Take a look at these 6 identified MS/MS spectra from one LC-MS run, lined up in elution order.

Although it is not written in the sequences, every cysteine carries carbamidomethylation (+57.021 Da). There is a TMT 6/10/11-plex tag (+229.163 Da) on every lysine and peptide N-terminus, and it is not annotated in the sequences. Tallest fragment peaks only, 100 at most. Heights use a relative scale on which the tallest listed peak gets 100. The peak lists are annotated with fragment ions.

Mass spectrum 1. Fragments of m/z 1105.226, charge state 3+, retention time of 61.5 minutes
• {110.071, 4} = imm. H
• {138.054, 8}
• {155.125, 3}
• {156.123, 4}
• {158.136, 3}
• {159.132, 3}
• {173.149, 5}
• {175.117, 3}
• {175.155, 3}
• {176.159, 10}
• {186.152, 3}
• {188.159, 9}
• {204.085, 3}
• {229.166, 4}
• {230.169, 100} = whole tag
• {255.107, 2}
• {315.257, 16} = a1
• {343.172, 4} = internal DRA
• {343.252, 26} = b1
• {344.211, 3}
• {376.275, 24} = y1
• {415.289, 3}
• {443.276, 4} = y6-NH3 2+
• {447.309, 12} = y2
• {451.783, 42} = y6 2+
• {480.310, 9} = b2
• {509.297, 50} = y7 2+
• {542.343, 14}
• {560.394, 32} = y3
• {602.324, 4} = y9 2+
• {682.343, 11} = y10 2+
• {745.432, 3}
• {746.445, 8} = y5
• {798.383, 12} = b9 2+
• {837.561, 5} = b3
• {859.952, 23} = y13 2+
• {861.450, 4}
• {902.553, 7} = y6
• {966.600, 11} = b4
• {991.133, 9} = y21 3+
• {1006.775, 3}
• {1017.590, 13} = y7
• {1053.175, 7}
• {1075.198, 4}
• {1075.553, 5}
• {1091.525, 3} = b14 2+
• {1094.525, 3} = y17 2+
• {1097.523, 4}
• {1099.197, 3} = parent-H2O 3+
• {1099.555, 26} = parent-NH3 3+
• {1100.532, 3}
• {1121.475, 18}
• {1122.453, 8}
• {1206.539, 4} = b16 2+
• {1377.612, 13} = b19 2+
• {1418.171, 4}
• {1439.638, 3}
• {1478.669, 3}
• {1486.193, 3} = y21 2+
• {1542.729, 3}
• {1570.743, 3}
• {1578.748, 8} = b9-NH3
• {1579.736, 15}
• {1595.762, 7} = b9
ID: IHKECCHGDLLECADDRADLAK
Probability: 99%
Lower-ranked matches: n/a

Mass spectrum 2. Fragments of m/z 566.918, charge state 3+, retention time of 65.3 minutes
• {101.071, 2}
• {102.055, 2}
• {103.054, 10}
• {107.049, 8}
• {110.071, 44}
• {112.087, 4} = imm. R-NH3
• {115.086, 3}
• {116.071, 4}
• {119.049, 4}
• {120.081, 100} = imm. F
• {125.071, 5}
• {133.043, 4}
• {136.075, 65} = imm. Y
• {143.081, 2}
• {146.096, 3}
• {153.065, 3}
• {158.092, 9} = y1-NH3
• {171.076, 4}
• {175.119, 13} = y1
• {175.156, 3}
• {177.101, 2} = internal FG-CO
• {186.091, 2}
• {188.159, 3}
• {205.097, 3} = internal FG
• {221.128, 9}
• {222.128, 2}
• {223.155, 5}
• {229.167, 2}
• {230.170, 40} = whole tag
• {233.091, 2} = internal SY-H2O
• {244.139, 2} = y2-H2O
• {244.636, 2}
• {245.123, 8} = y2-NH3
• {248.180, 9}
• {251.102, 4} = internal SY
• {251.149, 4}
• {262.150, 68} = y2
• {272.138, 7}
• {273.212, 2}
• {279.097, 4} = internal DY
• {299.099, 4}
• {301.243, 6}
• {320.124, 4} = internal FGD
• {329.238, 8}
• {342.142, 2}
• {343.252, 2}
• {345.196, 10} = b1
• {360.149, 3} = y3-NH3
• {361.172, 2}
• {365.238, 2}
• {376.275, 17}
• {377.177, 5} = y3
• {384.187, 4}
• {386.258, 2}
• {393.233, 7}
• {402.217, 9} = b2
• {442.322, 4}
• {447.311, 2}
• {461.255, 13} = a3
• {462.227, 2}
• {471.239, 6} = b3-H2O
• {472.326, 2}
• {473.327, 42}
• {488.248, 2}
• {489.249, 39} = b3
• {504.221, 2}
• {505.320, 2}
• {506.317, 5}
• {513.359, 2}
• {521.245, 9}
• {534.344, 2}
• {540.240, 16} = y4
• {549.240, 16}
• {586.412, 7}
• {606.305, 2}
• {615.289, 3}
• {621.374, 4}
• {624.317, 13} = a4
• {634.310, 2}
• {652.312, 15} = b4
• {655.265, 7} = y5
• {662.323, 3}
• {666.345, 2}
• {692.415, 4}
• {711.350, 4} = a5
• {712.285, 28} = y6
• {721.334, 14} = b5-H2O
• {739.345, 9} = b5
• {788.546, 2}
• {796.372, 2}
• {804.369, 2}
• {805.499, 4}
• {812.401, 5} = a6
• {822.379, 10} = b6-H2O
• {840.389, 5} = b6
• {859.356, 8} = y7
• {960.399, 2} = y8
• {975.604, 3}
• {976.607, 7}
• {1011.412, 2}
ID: DGSYSTFGDYDSR
Probability: 99%
Lower-ranked matches: n/a

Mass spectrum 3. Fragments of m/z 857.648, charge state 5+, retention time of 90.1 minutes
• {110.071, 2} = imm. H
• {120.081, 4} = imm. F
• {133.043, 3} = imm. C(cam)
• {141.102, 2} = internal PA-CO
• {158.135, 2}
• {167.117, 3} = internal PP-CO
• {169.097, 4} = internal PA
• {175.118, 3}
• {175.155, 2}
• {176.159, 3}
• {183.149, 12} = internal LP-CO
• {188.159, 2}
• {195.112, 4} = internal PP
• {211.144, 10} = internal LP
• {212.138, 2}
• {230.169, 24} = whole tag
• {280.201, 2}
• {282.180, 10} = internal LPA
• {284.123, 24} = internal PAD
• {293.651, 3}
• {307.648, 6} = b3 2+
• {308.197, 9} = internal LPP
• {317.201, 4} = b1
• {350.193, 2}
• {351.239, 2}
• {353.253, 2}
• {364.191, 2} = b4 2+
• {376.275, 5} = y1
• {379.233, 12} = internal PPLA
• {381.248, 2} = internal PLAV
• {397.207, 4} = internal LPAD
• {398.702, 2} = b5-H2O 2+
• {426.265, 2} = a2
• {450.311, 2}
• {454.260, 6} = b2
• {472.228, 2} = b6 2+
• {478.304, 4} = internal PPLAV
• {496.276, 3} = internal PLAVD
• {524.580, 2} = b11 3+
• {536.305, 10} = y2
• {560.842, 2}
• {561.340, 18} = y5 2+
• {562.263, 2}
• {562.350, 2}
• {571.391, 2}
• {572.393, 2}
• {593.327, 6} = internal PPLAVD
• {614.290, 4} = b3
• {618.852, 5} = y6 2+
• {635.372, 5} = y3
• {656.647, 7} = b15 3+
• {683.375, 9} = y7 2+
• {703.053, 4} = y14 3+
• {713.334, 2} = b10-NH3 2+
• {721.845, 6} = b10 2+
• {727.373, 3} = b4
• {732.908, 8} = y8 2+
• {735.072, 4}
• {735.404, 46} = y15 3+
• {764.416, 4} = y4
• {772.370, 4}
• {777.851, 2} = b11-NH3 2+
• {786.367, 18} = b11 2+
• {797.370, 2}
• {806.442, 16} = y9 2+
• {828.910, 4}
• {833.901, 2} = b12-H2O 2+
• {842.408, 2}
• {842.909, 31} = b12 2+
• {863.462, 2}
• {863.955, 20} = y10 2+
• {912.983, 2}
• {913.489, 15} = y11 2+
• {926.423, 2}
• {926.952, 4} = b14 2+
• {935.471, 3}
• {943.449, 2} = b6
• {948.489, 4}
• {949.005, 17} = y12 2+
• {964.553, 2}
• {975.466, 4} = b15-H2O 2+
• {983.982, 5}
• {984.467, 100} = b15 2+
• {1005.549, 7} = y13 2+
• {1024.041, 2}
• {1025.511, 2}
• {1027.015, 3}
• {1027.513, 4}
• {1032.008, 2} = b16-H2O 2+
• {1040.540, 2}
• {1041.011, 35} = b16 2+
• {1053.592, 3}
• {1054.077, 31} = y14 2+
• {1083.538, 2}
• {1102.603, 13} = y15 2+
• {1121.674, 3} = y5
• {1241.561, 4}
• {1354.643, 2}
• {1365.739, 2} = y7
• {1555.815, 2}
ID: SHCISEVERDELPADLPPLAVDFVEDKEVCK
Probability: 99%
Lower-ranked matches: n/a

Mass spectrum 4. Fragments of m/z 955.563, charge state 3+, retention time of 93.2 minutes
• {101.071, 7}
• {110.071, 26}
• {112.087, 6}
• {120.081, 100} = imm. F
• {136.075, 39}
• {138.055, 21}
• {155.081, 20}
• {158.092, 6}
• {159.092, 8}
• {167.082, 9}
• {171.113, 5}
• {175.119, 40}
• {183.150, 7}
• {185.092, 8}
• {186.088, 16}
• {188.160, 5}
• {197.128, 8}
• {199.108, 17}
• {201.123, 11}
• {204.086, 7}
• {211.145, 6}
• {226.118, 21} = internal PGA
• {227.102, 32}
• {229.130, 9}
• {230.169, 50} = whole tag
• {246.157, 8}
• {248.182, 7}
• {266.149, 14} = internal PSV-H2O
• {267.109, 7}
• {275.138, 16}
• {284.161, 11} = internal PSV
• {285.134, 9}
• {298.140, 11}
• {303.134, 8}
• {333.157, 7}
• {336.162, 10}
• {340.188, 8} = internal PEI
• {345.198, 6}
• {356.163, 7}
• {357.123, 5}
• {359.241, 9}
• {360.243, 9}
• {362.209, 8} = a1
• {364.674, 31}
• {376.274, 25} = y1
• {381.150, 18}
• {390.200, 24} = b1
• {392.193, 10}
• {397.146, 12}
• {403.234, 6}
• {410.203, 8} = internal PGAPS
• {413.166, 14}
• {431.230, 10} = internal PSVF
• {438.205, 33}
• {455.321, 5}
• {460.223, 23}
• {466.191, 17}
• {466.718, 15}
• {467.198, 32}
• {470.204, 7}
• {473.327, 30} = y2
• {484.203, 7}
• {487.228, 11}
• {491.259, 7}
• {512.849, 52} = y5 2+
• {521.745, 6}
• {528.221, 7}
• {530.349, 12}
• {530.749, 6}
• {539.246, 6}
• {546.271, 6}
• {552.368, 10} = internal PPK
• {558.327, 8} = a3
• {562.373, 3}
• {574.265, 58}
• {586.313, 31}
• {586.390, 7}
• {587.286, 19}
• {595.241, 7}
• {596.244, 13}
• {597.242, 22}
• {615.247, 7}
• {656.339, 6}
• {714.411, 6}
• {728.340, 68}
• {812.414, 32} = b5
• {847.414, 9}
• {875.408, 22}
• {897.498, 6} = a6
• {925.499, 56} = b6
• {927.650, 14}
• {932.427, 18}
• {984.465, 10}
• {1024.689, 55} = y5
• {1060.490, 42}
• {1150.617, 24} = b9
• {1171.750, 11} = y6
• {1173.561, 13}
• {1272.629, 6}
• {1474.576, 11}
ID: CPVPEIPGAPSVFIFPPKPK
Probability: 99%
Lower-ranked matches: n/a

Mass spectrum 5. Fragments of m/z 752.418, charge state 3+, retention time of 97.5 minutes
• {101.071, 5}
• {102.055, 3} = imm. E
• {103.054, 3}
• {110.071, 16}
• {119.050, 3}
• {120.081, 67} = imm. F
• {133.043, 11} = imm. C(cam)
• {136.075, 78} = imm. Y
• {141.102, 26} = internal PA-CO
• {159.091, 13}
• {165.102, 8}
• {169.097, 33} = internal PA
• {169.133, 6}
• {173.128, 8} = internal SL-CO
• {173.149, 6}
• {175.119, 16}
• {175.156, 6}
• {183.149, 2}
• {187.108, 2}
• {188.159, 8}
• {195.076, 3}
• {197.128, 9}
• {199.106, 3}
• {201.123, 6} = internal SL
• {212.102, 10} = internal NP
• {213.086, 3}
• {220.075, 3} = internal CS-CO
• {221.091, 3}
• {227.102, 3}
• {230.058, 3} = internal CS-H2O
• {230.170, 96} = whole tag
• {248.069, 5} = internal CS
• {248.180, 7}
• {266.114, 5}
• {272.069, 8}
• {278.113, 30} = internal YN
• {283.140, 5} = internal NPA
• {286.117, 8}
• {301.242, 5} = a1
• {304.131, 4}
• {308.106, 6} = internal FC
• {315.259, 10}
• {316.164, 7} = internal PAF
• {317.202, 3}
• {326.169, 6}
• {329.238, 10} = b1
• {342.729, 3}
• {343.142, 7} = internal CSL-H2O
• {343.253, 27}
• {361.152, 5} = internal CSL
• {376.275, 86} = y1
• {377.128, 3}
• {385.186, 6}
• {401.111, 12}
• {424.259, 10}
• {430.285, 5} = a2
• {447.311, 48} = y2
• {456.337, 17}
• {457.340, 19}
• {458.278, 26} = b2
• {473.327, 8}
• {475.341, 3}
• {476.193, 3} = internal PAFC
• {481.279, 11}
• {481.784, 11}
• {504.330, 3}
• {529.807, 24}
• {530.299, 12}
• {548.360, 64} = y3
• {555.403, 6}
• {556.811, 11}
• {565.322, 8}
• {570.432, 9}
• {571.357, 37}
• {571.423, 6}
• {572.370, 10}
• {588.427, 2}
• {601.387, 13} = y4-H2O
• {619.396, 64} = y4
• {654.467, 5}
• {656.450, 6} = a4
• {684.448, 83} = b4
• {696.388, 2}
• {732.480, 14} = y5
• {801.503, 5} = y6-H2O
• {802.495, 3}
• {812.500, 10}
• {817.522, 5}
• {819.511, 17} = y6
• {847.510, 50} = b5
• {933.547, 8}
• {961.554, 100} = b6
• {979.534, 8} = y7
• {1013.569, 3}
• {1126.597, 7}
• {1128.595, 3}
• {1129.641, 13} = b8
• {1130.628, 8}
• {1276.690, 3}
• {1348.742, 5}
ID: VELLYNPAFCSLATAK
Probability: 99%
Lower-ranked matches: n/a

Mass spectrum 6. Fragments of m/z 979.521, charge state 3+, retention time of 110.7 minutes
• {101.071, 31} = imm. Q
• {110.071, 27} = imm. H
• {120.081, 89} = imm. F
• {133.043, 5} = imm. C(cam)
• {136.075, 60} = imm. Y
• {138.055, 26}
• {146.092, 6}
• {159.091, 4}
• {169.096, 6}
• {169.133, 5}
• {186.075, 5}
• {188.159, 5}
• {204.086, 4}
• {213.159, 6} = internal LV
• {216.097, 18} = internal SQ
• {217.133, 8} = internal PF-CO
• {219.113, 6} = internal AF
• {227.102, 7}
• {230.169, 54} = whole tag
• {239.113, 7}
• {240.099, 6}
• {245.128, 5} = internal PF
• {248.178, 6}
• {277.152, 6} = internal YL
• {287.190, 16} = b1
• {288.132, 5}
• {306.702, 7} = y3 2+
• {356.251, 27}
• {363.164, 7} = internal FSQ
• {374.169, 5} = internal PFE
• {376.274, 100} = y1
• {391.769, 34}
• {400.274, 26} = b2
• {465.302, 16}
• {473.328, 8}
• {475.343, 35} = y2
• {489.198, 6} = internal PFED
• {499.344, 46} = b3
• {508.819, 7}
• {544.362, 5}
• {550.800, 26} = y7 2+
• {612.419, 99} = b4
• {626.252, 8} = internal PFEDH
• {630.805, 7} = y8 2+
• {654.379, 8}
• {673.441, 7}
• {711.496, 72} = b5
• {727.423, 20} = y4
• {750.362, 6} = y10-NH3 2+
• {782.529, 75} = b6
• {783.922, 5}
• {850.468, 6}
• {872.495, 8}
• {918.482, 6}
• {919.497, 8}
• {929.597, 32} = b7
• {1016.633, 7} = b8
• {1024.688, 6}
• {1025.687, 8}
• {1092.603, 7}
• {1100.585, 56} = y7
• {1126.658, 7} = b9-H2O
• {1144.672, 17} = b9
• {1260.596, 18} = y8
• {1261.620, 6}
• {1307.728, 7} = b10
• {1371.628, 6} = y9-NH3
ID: GLVLVAFSQYLQQCPFEDHVK
Probability: 90%
Lower-ranked matches: n/a

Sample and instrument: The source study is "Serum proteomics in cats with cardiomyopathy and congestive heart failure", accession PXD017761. In terms of species, the sample is from Felis catus. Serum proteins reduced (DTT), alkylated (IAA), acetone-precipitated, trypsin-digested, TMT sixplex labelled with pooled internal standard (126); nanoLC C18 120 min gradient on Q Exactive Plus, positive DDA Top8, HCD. Recorded for this sample: material: serum. The protease here was trypsin.